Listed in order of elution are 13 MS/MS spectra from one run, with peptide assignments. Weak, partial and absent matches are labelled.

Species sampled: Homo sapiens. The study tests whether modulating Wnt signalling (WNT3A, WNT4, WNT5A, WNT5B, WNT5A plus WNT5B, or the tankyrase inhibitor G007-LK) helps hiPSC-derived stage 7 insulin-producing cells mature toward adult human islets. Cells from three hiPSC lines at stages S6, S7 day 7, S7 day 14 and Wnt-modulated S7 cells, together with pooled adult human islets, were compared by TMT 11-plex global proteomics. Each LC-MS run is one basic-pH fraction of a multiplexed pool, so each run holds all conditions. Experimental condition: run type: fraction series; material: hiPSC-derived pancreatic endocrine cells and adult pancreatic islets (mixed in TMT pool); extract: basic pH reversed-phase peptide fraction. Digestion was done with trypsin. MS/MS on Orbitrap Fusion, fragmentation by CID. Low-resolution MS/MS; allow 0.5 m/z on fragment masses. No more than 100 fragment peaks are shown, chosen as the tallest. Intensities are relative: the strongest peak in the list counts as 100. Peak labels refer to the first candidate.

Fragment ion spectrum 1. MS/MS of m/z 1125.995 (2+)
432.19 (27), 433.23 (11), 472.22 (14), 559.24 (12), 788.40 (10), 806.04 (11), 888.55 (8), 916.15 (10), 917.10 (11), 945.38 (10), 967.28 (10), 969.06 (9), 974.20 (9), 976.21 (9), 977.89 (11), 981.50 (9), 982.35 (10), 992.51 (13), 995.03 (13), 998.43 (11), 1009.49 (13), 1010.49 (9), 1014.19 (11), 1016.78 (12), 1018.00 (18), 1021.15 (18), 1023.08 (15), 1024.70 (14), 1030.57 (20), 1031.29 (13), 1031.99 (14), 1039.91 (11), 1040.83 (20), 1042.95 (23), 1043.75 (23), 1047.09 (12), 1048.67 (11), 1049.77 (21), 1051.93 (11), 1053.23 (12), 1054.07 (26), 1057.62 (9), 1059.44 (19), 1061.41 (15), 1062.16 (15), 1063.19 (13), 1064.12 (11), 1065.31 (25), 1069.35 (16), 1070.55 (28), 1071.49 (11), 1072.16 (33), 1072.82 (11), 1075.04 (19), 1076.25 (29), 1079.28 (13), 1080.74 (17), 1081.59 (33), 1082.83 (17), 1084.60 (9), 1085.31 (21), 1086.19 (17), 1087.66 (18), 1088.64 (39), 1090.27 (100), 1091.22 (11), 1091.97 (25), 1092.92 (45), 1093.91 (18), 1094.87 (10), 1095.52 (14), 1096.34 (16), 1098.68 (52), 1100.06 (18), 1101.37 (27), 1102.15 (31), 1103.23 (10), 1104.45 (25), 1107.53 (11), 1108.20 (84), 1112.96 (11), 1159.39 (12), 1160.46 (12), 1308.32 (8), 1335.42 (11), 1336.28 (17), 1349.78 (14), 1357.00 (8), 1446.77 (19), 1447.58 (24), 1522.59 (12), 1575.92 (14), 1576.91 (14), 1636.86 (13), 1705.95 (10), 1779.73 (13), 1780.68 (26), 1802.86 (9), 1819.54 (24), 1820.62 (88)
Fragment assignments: 432.19: y4, 472.22: b2, 559.24: b3, 945.38: a9, 1030.57: b10, 1159.39: b11, 1335.42: y13, 1446.77: b14, 1779.73: y19
Peptide call: [+229.1629]-LESGGGGEGGEGTEEEDGAER (probable)
Modified residues: a TMT 6/10/11-plex tag on the N-terminus
Explained intensity: 7%
Bonds covered: 7 of 20
Measured neutral mass: 2249.975 Da

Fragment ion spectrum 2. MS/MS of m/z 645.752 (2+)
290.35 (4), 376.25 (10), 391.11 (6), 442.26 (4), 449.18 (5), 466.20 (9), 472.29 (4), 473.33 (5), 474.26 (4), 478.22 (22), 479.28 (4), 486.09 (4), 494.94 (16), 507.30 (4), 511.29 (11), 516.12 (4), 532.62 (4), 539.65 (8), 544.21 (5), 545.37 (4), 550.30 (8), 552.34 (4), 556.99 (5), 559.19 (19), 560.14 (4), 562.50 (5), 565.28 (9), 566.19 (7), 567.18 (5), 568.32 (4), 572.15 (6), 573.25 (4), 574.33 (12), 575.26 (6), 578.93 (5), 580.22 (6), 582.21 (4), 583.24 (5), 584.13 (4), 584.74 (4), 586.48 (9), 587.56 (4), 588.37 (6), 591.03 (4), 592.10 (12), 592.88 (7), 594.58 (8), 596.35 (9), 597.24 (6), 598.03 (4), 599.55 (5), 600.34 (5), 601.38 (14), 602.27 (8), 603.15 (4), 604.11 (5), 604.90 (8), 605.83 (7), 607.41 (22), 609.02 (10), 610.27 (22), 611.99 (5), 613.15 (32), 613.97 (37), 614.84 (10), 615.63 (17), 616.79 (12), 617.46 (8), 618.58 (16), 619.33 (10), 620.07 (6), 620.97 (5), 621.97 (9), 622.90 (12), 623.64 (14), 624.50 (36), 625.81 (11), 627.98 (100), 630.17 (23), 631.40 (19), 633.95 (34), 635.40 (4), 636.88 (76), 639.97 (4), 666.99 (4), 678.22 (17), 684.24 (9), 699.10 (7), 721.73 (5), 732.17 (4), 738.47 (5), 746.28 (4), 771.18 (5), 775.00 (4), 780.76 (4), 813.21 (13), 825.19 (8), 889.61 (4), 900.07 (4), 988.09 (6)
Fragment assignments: 391.11: y3, 466.20: b3, 478.22: y4, 479.28: y4 isotope, 494.94: y8++, 559.19: y9++, 613.15: b4, 636.88: p-H2O++, 678.22: y6, 684.24: b5, 813.21: b6
Peptide call: [+42.0106]-MEYM[+15.9949]AESTDR (secure)
Modified residues: acetylation on the N-terminus and oxidation on M4
Explained intensity: 21%
Bonds covered: 7 of 9
Measured neutral mass: 1289.489 Da

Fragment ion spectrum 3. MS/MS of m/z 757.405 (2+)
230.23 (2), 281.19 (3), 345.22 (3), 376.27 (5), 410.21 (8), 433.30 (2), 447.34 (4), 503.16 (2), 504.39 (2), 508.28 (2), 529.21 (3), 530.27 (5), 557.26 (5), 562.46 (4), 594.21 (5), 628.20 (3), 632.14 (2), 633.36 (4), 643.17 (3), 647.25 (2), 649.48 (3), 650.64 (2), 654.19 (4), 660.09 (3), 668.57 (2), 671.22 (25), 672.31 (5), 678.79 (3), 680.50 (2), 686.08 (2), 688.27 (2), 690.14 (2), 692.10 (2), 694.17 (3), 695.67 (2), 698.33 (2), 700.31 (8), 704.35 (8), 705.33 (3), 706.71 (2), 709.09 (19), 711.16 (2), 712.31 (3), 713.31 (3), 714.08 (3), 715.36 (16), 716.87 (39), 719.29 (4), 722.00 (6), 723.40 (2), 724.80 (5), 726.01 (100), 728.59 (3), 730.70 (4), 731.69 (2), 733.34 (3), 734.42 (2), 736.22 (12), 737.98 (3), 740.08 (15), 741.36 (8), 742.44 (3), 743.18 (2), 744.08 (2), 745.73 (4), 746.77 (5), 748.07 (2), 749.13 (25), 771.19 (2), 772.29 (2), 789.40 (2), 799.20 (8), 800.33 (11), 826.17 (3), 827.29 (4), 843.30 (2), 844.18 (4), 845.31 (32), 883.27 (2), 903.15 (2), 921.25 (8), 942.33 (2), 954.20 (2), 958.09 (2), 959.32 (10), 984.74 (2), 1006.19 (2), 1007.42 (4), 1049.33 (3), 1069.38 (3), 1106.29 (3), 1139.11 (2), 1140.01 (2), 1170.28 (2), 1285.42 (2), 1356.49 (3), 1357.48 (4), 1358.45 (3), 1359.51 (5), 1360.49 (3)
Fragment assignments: 345.22: b1, 376.27: y1, 508.28: b2, 643.17: a3, 671.22: b3, 672.31: b3 isotope, 715.36: y5, 749.13: p-NH3++, 799.20: b4
Peptide call: [+229.1629]-DYYQPNAGK[+229.1629] (favoured)
Measured neutral mass: 1512.795 Da

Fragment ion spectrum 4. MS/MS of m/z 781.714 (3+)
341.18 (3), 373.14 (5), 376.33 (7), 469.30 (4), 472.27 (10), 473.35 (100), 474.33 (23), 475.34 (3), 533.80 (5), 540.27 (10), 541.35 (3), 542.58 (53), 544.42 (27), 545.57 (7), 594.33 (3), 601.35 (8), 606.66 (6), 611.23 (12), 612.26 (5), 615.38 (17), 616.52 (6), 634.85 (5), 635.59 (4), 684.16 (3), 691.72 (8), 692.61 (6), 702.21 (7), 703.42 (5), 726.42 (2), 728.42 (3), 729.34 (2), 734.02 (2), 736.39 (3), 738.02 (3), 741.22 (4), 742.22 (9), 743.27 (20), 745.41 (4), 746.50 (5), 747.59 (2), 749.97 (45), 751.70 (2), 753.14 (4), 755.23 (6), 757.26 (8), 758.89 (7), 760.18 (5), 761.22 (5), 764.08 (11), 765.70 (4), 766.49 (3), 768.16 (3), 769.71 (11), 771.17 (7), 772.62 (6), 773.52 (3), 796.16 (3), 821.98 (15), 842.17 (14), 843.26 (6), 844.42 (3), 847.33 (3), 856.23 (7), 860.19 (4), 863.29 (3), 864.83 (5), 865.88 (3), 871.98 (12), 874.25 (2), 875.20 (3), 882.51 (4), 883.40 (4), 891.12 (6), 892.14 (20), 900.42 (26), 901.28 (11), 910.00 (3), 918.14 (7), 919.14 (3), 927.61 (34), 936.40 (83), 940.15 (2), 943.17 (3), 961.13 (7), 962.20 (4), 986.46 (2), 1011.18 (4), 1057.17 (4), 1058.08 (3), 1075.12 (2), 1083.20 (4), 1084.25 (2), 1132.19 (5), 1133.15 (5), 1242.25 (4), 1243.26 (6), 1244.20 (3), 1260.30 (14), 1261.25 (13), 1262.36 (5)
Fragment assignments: 373.14: b3, 376.33: y1, 472.27: b4, 473.35: y2, 474.33: y2 isotope, 542.58: y8++, 544.42: y3, 545.57: y3 isotope, 601.35: b5, 615.38: y4, 616.52: y4 isotope, 742.22: y12++, 743.27: y5, 871.98: y15++, 900.42: b17++, 936.40: y16++ or b18++
Peptide call: [+42.0106]-SNEVETSATNGQPDQQAAPK[+229.1629] (secure)
Modified residues: acetylation on the N-terminus and a TMT 6/10/11-plex tag on K20
Explained intensity: 45%
Bonds covered: 10 of 19
Measured neutral mass: 2342.120 Da

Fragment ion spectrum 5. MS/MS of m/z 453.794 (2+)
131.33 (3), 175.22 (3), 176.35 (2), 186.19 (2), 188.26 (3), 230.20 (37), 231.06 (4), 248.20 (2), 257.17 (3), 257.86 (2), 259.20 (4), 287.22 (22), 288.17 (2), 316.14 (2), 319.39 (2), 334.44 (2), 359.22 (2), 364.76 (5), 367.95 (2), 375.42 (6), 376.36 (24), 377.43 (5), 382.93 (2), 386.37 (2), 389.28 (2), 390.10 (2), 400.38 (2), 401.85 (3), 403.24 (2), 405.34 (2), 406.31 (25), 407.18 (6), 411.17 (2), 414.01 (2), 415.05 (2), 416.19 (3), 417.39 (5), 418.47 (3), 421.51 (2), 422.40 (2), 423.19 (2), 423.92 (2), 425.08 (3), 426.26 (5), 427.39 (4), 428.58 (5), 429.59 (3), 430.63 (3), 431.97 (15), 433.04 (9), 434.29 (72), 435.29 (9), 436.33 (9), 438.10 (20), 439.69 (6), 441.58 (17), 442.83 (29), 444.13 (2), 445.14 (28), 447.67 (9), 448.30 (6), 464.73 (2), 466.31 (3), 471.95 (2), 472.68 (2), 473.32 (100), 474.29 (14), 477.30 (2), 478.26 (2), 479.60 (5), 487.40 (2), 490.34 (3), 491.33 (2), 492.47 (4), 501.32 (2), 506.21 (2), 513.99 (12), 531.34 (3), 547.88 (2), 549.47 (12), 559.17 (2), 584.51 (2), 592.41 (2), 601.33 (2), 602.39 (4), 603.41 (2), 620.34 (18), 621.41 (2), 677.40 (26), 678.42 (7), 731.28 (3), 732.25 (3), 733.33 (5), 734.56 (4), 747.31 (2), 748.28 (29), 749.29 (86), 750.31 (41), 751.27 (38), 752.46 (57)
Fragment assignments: no ion series assigned
Peptide call: not identified
Measured neutral mass: 905.573 Da

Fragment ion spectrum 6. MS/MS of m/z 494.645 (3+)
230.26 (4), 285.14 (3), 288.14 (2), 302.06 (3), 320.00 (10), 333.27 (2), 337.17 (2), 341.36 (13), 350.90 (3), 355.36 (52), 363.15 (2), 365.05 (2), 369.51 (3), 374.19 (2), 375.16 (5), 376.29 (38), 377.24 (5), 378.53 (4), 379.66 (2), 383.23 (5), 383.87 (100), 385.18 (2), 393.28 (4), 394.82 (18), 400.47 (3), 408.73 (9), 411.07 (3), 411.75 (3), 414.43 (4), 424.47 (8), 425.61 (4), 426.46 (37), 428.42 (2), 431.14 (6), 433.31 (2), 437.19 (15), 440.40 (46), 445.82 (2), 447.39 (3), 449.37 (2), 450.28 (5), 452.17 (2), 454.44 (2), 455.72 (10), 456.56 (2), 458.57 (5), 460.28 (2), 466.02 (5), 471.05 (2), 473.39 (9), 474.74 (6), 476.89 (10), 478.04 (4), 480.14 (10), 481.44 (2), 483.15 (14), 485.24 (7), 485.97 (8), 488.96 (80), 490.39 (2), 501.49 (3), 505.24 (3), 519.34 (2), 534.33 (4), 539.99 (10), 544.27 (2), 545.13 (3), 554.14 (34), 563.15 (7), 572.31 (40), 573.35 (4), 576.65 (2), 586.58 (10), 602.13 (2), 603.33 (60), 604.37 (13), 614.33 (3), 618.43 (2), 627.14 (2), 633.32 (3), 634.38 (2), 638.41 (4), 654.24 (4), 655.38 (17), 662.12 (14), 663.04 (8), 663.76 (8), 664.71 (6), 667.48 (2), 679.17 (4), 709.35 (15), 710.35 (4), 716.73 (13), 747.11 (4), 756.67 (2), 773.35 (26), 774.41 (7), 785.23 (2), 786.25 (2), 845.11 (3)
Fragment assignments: 355.36: b5++, 376.29: y1, 377.24: y1 isotope, 383.87: b6++, 440.40: b7++, 455.72: y6++, 473.39: a3, 554.14: b9++, 572.31: b4, 573.35: b4 isotope, 603.33: y3, 604.37: y3 isotope, 709.35: b5, 710.35: b5 isotope, 773.35: y5, 774.41: y5 isotope
Peptide call: [+229.1629]-GLTAHGINIK[+229.1629] (probable)
Modified residues: a TMT 6/10/11-plex tag on the N-terminus and a TMT 6/10/11-plex tag on K10
Explained intensity: 47%
Bonds covered: 5 of 9
Measured neutral mass: 1480.913 Da

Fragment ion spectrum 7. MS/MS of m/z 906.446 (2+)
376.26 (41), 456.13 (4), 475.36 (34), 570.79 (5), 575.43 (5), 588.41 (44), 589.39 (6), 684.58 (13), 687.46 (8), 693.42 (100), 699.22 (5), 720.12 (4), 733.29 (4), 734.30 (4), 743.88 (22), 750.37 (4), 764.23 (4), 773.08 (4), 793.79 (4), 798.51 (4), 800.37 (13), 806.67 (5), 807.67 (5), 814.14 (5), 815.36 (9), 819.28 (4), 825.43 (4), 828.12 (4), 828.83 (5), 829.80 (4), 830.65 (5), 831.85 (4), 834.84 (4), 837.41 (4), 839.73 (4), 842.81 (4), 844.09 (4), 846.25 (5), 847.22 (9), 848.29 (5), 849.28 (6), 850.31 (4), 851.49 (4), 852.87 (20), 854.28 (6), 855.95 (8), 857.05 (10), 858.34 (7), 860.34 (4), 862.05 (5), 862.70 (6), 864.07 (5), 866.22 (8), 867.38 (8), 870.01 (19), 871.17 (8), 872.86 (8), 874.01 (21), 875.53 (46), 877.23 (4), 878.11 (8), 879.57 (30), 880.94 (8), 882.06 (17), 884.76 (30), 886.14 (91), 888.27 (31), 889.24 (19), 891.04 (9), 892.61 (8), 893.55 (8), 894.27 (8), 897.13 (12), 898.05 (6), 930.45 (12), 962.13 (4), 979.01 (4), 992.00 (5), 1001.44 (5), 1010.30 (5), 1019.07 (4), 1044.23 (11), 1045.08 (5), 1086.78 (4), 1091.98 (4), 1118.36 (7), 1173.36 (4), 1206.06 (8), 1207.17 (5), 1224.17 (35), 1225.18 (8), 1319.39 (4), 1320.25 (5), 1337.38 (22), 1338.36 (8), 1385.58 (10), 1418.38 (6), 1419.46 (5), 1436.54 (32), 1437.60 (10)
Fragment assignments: no ion series assigned
Peptide call: none found
Measured neutral mass: 1810.877 Da

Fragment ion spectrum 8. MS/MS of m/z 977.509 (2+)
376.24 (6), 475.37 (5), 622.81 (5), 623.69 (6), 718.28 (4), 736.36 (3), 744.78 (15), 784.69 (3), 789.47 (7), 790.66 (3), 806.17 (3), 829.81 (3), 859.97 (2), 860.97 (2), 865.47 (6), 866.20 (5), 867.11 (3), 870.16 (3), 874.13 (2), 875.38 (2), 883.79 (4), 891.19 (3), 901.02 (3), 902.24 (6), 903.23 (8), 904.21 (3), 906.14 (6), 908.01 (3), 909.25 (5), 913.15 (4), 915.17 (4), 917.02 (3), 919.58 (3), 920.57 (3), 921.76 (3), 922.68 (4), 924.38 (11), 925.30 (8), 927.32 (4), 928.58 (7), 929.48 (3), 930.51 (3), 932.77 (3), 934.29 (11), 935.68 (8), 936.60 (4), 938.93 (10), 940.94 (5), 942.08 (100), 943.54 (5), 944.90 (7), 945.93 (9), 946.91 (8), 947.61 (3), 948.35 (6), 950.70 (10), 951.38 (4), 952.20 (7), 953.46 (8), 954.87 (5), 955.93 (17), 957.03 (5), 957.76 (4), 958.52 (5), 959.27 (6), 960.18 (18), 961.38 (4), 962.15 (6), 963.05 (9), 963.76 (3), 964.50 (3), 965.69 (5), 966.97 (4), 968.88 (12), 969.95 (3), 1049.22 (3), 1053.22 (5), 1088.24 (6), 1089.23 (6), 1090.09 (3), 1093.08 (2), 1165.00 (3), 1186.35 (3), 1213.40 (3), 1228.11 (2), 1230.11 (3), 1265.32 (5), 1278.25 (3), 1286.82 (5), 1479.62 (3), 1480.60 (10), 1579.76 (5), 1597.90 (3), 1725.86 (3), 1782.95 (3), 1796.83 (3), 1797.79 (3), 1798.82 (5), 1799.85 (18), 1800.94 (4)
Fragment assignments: no ion series assigned
Peptide call: no reliable match
Measured neutral mass: 1953.003 Da

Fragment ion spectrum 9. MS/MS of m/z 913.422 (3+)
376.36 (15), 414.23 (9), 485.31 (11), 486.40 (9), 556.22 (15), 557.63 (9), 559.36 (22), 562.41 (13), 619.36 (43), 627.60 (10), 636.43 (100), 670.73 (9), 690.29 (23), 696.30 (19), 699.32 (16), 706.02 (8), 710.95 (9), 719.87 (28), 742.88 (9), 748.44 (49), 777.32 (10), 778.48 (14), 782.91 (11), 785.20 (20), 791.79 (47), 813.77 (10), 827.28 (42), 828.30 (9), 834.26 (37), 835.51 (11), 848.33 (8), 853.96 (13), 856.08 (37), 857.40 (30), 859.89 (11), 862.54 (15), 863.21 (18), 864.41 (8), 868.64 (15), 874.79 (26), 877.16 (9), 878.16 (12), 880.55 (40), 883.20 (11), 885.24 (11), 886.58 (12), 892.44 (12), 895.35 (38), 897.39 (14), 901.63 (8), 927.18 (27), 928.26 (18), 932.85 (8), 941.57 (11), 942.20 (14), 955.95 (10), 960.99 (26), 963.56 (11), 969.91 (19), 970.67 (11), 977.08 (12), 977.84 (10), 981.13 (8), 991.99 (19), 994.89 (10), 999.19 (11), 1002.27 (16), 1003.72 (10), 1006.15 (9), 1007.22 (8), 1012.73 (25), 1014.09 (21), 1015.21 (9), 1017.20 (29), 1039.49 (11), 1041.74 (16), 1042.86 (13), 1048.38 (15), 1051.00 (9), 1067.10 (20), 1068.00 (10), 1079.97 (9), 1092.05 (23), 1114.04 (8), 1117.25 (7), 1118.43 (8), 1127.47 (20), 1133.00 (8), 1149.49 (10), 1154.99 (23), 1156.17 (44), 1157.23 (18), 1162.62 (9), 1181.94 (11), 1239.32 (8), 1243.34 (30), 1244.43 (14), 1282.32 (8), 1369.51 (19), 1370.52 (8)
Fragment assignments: no ion series assigned
Peptide call: no confident match
Measured neutral mass: 2737.244 Da

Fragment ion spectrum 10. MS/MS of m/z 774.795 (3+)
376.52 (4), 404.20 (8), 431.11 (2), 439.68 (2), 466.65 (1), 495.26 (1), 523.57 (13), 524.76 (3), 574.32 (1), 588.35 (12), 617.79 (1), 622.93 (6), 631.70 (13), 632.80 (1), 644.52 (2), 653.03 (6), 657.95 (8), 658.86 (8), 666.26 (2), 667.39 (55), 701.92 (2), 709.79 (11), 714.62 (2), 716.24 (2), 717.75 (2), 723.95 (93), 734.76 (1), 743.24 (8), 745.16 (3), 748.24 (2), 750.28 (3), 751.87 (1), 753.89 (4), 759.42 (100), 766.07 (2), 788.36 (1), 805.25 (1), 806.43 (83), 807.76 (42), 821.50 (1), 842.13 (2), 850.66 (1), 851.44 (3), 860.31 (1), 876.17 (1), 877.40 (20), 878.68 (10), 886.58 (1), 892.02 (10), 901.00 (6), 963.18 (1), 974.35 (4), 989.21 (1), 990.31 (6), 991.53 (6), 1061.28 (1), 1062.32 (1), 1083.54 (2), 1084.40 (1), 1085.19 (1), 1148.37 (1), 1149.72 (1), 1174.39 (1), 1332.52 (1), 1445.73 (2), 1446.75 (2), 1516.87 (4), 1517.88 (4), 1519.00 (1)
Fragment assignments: 376.52: y1, 439.68: y6++, 523.57: y2 or b7++, 631.70: b9++, 657.95: b10-H2O++, 709.79: y4, 714.62: b11-H2O++, 759.42: b12++, 806.43: y5, 807.76: b13++, 851.44: b14++, 877.40: y6, 974.35: b16++
Peptide call: [+229.1629]-K[+229.1629]TTAAGGESALAPSVFK[+229.1629] (secure)
Modified residues: a TMT 6/10/11-plex tag on the N-terminus, a TMT 6/10/11-plex tag on K1 and a TMT 6/10/11-plex tag on K17
Explained intensity: 50%
Bonds covered: 6 of 16
Measured neutral mass: 2321.363 Da

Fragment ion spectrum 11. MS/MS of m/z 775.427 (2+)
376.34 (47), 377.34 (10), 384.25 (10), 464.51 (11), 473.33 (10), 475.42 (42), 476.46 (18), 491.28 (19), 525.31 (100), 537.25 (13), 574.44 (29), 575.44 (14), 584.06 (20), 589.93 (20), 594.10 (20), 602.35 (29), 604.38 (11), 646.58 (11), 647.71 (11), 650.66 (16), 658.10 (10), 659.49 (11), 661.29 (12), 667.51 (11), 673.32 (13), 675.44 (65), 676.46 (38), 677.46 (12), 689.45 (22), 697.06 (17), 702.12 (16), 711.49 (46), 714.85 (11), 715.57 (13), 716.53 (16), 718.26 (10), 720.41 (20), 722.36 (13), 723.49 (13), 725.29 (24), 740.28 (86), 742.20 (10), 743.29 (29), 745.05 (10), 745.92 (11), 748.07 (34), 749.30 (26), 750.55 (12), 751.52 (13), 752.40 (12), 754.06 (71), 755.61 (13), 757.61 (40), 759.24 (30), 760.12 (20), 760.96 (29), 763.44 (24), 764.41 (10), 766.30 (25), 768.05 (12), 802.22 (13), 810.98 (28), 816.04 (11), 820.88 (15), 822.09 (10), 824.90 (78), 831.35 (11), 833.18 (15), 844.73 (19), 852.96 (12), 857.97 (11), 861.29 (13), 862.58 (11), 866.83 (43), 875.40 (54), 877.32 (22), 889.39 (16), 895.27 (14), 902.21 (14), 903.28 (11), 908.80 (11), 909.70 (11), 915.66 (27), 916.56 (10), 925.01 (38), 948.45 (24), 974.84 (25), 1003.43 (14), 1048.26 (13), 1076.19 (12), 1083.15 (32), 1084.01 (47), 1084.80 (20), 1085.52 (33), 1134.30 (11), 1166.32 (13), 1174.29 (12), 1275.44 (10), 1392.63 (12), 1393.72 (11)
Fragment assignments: 376.34: y1, 377.34: y1 isotope, 602.35: y3, 661.29: b3, 689.45: y4, 861.29: b5, 889.39: y6, 948.45: b6, 1003.43: y7
Peptide call: [+229.1629]-WMNSLSPEK[+229.1629] (probable)
Modified residues: a TMT 6/10/11-plex tag on the N-terminus and a TMT 6/10/11-plex tag on K9
Explained intensity: 9%
Bonds covered: 5 of 8
Measured neutral mass: 1548.839 Da

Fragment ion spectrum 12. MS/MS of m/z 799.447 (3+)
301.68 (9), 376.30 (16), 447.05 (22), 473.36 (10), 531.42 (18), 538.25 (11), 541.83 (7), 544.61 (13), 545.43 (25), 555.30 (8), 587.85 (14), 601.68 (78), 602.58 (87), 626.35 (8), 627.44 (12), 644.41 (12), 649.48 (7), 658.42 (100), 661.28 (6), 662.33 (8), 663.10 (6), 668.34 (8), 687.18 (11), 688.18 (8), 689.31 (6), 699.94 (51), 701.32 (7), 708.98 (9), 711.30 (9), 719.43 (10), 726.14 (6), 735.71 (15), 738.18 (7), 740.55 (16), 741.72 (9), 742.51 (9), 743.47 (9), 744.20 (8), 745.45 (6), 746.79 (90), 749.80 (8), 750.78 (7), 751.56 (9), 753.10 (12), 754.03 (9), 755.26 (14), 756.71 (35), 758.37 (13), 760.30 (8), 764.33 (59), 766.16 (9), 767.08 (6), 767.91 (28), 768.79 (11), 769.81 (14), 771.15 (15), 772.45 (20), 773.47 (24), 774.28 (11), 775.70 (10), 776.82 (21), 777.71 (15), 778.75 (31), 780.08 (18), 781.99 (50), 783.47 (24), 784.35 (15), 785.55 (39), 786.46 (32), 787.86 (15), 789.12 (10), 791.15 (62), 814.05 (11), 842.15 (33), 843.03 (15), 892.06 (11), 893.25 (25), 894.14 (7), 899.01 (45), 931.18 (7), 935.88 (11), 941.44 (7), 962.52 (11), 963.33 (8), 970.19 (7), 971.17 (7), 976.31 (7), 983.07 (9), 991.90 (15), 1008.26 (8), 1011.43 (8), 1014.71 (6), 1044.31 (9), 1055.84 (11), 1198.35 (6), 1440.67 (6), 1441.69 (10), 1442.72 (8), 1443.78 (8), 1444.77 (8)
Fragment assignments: no ion series assigned
Peptide call: none found
Measured neutral mass: 2395.319 Da

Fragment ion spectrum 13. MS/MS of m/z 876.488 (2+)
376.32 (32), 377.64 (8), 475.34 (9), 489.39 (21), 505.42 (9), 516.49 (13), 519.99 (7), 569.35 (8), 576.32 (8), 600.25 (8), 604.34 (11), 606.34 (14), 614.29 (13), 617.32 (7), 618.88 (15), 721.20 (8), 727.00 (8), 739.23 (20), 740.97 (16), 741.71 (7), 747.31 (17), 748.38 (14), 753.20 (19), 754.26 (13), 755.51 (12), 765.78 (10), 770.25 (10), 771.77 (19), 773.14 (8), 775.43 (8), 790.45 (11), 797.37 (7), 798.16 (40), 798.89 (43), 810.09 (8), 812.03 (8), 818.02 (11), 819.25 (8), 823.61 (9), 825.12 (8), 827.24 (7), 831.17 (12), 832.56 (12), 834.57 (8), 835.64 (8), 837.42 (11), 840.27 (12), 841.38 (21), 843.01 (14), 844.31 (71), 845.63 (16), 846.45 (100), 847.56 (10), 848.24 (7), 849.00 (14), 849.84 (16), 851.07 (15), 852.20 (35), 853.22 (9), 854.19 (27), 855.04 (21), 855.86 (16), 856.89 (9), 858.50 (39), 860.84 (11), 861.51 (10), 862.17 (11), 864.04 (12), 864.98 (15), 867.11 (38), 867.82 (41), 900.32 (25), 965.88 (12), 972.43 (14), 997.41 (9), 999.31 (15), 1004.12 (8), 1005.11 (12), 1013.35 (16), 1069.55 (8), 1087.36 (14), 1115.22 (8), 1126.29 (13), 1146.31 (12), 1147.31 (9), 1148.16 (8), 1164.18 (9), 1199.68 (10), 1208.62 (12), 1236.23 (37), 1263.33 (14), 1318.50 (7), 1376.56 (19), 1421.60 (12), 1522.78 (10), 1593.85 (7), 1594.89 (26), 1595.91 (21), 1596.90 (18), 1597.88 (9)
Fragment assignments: 376.32: y1, 505.42: y2, 576.32: b4, 606.34: y3, 721.20: b5-H2O, 739.23: b5, 753.20: y4, 852.20: b6, 853.22: b6 isotope, 867.82: p-H2O++, 900.32: y5, 999.31: b7, 1013.35: y6, 1146.31: b8, 1147.31: b8 isotope, 1376.56: b10, 1421.60: y10
Peptide call: [+229.1629]-TGSTYIFFTEK[+229.1629] (probable)
Modified residues: a TMT 6/10/11-plex tag on the N-terminus and a TMT 6/10/11-plex tag on K11
Explained intensity: 19%
Bonds covered: 8 of 10
Measured neutral mass: 1750.961 Da